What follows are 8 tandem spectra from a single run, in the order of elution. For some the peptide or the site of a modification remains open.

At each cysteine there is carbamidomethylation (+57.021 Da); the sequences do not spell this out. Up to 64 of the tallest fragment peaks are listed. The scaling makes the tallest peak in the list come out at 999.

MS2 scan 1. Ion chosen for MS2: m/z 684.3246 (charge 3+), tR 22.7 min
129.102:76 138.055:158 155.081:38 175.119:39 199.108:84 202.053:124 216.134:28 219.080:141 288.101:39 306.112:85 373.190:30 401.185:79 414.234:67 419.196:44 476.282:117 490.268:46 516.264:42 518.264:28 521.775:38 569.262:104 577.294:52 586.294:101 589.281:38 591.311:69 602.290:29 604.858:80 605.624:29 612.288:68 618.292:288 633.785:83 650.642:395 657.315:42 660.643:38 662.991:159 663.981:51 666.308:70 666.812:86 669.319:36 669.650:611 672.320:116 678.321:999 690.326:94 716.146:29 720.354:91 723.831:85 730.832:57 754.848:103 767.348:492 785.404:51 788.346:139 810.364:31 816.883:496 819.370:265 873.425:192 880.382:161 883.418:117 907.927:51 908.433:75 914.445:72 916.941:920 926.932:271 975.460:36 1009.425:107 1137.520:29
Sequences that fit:
#1 TPSKEEIEKECEDTSLR: near certain, 99%
Share of listed intensity explained: 50%
Bonds covered: 14 of 16
Assigned peaks: y(1) at 175.12, b(2) at 199.11, SK internal at 216.13, b(4) at 414.23, y(4) at 476.28, b(9)++ at 521.78, y(9)++ at 569.26, b(10)-H2O++ at 577.29, b(10)++ at 586.29, y(14)+++ at 589.28, y(5) at 591.31, y(15)+++ at 618.29, y(10)++ at 633.79, y(16)+++ at 650.64, b(11)++ at 666.31, b(11)++ M+1 at 666.81, b(6) at 672.32, precursor-H2O+++ at 678.32, y(11)++ at 690.33, y(6) at 720.35, b(12)++ at 730.83, y(12)++ at 754.85, b(7) at 785.40, b(13)++ at 788.35, y(13)-H2O++ at 810.36, y(13)++ at 819.37, y(7) at 880.38, y(14)++ at 883.42, b(8) at 914.45, y(15)++ at 926.93, y(16)++ at 975.46, y(8) at 1009.43, y(9) at 1137.52

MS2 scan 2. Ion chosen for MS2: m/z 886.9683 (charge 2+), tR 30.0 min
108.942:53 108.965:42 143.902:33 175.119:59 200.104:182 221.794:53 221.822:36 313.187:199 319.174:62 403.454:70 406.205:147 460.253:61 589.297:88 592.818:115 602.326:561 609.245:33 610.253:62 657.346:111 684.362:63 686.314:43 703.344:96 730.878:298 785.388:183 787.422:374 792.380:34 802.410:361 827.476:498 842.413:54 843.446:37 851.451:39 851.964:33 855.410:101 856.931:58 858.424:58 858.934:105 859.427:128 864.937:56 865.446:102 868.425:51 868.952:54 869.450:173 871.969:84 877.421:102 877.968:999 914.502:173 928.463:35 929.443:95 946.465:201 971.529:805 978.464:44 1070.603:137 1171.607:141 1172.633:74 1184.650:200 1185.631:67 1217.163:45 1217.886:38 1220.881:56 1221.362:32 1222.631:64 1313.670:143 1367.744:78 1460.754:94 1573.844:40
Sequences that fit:
#1 AQLFENVGSPKPVSSGR: near certain, 99%
Share of listed intensity explained: 79%
Bonds covered: 13 of 16
Assigned peaks: y(1) at 175.12, b(2) at 200.10, b(3) at 313.19, y(3) at 319.17, y(4) at 406.21, b(4) at 460.25, b(5) at 589.30, y(12)++ at 592.82, y(6) at 602.33, y(13)++ at 657.35, b(13)++ at 684.36, b(6)-NH3 at 686.31, b(6) at 703.34, y(14)++ at 730.88, b(7)-NH3 at 785.39, y(15)++ at 787.42, b(7) at 802.41, y(8) at 827.48, b(8)-NH3 at 842.41, y(16)++ at 851.45, b(8) at 859.43, precursor-H2O++ at 877.97, y(9) at 914.50, b(9)-H2O at 928.46, b(9)-NH3 at 929.44, b(9) at 946.47, y(10) at 971.53, y(11) at 1070.60, b(11) at 1171.61, y(12) at 1184.65, y(13) at 1313.67, b(13) at 1367.74, y(14) at 1460.75, y(15) at 1573.84

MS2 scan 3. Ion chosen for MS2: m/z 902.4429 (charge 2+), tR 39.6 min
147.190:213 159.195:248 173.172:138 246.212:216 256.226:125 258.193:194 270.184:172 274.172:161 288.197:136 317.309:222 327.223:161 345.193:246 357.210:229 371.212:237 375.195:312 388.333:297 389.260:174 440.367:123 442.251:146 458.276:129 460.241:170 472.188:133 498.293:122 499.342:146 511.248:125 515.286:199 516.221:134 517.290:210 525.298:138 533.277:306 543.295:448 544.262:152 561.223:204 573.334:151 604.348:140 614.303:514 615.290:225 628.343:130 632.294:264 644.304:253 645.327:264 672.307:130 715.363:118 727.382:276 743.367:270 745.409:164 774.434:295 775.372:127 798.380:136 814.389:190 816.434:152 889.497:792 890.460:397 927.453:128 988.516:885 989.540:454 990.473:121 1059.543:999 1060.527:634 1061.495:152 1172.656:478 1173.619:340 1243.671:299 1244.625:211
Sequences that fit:
#1 ATDSWALAVDEQEAAVK: very likely, 90%
Share of listed intensity explained: 12%
Bonds covered: 4 of 16
Assigned peaks: y(5) at 517.29, b(5) at 561.22, y(13)++ at 715.36, b(8)-H2O at 798.38, y(10) at 1059.54, y(12) at 1243.67

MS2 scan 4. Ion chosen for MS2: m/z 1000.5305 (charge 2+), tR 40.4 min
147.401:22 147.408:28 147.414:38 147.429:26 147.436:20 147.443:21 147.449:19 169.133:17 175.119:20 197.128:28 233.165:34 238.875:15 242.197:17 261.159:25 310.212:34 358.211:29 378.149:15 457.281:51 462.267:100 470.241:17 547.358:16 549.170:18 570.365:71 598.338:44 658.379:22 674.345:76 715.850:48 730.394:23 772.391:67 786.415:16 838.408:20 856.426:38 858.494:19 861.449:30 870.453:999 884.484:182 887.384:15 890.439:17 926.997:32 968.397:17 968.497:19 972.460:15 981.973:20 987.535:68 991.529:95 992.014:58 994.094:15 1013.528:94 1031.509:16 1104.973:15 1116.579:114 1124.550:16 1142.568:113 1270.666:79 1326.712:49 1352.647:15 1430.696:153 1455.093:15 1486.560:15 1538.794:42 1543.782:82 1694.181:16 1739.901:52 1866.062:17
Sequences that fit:
#1 FLPVICKEEPLPDSSLR: near certain, 99%
Share of listed intensity explained: 84%
Bonds covered: 12 of 16
Assigned peaks: PV-CO internal at 169.13, y(1) at 175.12, PV internal at 197.13, a(2) at 233.17, b(2) at 261.16, LPV internal at 310.21, b(3) at 358.21, b(4) at 457.28, y(4) at 462.27, PVIC internal at 470.24, b(5) at 570.37, PVICK internal at 598.34, y(6) at 674.35, y(12)++ at 715.85, b(6) at 730.39, y(13)++ at 772.39, b(7) at 858.49, y(15)-H2O++ at 861.45, y(15)++ at 870.45, y(8) at 884.48, y(16)++ at 927.00, b(8) at 987.54, precursor-H2O++ at 991.53, precursor-NH3++ at 992.01, y(9) at 1013.53, b(9) at 1116.58, y(10)-H2O at 1124.55, y(10) at 1142.57, y(11) at 1270.67, b(11) at 1326.71, y(12) at 1430.70, b(13) at 1538.79, y(13) at 1543.78, y(15) at 1739.90

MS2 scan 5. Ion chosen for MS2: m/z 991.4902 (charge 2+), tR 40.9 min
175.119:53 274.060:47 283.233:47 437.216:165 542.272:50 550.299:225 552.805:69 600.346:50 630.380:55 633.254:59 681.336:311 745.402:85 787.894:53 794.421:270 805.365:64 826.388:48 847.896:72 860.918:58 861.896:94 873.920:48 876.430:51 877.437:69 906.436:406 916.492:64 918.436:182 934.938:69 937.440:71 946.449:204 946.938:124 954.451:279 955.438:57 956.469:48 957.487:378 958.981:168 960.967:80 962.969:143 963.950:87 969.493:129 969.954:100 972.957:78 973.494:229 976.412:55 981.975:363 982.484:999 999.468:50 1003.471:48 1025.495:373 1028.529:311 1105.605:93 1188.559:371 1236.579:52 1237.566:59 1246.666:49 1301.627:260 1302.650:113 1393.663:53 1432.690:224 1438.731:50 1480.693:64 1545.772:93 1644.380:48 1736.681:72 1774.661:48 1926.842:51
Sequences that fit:
#1 LGHELMLCAPDDQELLK: near certain, 99%
Share of listed intensity explained: 60%
Bonds covered: 13 of 16
Assigned peaks: b(4) at 437.22, b(5) at 550.30, y(5) at 630.38, b(6) at 681.34, y(6) at 745.40, b(7) at 794.42, b(14)++ at 805.37, b(15)++ at 861.90, y(15)++ at 906.44, b(16)++ at 918.44, y(16)++ at 934.94, b(8) at 954.45, y(8) at 957.49, precursor-H2O++ at 982.48, b(9) at 1025.50, y(9) at 1028.53, y(10) at 1188.56, b(11) at 1237.57, y(11) at 1301.63, y(12) at 1432.69, y(13) at 1545.77

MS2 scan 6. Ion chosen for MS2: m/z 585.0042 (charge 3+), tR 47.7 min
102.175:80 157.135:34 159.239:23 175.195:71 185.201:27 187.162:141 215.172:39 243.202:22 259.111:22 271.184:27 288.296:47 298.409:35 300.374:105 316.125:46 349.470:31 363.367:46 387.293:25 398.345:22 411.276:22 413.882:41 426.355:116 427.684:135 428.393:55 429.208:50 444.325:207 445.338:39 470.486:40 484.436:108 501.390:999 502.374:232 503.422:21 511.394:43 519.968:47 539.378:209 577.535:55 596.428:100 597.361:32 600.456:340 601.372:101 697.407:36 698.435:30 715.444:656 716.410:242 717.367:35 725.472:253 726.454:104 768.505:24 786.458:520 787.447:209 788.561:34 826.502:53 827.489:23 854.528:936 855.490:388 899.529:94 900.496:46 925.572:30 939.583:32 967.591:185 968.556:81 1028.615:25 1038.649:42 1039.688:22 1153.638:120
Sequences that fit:
#1 RVGILGEELADVGGVLR: toss-up, 60%
#2 another sequence or form: toss-up, 40%
Assigned peaks: y(7)-H2O at 697.41, y(8) at 786.46, y(9) at 899.53, b(11) at 1153.64

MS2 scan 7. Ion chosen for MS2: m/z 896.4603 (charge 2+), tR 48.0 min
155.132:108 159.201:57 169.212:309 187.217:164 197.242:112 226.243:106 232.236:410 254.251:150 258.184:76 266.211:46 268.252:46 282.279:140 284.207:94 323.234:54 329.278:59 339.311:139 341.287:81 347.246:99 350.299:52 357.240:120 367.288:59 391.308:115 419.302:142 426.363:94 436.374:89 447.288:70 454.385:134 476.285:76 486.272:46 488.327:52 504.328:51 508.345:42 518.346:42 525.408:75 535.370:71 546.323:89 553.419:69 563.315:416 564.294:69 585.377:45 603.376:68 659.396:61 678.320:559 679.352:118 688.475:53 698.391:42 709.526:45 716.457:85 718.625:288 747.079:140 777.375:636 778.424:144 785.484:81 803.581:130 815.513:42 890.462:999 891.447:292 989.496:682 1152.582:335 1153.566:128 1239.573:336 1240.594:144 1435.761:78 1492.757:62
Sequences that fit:
#1 VSLGPVSYVLVDSEDGR: toss-up, 60%
#2 another sequence or form: toss-up, 40%
Assigned peaks: y(9) at 989.50, y(11) at 1239.57, y(14) at 1492.76

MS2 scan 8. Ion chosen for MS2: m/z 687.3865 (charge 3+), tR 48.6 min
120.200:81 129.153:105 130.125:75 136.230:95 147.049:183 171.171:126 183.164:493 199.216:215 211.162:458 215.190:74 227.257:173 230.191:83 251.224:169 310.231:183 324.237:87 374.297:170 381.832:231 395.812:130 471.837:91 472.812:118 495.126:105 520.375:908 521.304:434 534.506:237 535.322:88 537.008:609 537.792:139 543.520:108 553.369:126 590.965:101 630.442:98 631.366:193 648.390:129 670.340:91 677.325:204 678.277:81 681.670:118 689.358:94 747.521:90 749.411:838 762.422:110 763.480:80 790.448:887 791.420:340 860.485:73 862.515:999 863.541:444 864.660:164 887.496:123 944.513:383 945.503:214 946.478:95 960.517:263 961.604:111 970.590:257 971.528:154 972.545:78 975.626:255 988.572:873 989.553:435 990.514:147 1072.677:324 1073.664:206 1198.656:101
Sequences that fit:
#1 DYLRELPTPLITQPLYK: toss-up, 60%
#2 another sequence or form: toss-up, 40%
Assigned peaks: b(5) at 677.33, y(6) at 749.41, b(13)-NH3++ at 762.42, y(7) at 862.52, b(10) at 1198.66

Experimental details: The method of fragmentation was HCD. No biological sample was used; the peptides were synthesised.